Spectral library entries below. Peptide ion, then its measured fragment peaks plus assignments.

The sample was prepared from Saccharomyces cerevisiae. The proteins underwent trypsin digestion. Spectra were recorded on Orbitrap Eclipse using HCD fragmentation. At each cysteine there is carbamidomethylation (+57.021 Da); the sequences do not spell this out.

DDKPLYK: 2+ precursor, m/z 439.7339
162.091 54
166.061 186
169.097 70
181.626 46
183.149 94
185.055 126
203.066 72 a2+
207.112 898
209.092 66
211.144 181
212.118 163
226.118 178
231.060 69 b2+
233.128 109
234.145 100
244.129 72
257.139 328
261.123 165
261.155 90
268.108 420
285.134 813
292.165 50 y2-H2O+
310.176 398 y2+
316.195 91 y5-NH3++
317.181 55
322.671 561
323.134 59
324.708 127 y5++
335.192 260
341.143 46 b3-H2O+
362.171 146
366.686 153
372.186 45
374.206 195 internal PLY
382.220 290 y6++
392.217 49
423.259 78 y3+
430.725 77 parent-H2O++
431.220 97 parent-NH3++
449.202 67
476.245 276
498.251 130
502.303 63 y4-H2O+
516.242 45
520.312 909 y4+
547.283 330
556.282 48
569.292 139 b5+
577.298 130
583.284 85
584.288 106
594.297 51
595.308 999
626.329 50
627.309 81
644.335 629
648.406 176 y5+
649.418 54
704.362 61 a6+
714.350 75 b6-H2O+
725.356 96
732.357 92 b6+
763.429 73 y6+
764.383 68
Estimated confidence: 0.99

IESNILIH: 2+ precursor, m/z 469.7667
152.447 98
156.076 373 y1+
169.132 270
181.627 329
181.647 211
196.144 343
197.128 380
198.170 117
199.179 500
202.081 119
214.154 403
215.138 466 a2+
219.112 132
229.117 117
243.133 240 b2+
261.581 123
269.159 237 y2+
315.168 297
349.685 316
382.245 189 y3+
428.242 165
452.228 162
502.238 366
527.329 496
543.292 166
546.336 139
557.294 160 b5+
598.365 361
601.297 155
687.556 134
696.400 307 y6+
698.359 457
713.393 999
759.435 164
759.970 165
826.471 251
975.506 225
Estimated confidence: 0.95

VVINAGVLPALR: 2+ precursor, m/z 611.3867
171.148 407 a2+
175.118 129 y1+
181.625 323
181.645 310
199.143 469 b2+
201.123 250
205.100 98
228.134 186 internal IN
229.118 365
310.179 128
312.227 148 b3+
381.244 116
456.292 469 y4+
489.585 119
569.377 467 y5+
595.306 276
725.466 999 y7+
741.365 117
765.412 643
796.504 430 y8+
805.469 125
894.455 394
910.546 936 y9+
938.455 113
993.517 394
1023.630 558 y10+
1108.551 239
1910.127 133
Estimated confidence: 0.99